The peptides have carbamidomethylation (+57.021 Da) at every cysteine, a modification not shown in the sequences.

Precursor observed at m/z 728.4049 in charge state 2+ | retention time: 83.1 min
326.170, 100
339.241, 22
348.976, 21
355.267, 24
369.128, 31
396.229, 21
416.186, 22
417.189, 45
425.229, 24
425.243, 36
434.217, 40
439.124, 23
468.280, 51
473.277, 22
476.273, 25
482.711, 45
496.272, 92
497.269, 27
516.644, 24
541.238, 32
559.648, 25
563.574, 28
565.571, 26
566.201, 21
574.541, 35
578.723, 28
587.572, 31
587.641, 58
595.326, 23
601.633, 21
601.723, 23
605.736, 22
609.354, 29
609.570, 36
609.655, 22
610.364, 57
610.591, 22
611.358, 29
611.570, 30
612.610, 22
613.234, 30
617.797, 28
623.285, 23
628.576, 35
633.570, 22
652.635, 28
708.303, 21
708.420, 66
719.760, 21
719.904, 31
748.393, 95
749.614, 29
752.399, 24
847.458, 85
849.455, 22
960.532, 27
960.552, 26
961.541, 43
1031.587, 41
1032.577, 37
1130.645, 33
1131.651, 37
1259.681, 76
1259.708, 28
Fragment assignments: 326.17 (b3) | 425.24 (b4) | 468.28 (a5) | 496.27 (b5) | 609.35 (b6) | 708.42 (b7) | 719.90 (p-NH3++) | 748.39 (y6) | 847.46 (y7) | 960.55 (y8) | 1031.59 (y9) | 1130.65 (y10) | 1131.65 (y10 isotope) | 1259.71 (y11)
Peptide call: PVEVALVTWQSVK, probability 99%
Modified residues: none
Matched intensity: 34%
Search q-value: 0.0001
Precursor neutral mass: 1454.795 Da

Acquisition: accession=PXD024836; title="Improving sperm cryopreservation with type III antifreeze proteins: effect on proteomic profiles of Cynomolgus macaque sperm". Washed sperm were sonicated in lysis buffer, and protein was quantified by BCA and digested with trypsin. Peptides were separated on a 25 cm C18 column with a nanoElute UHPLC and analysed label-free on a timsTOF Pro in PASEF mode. enzyme=trypsin. For these measurements the instrument was timsTOF Pro.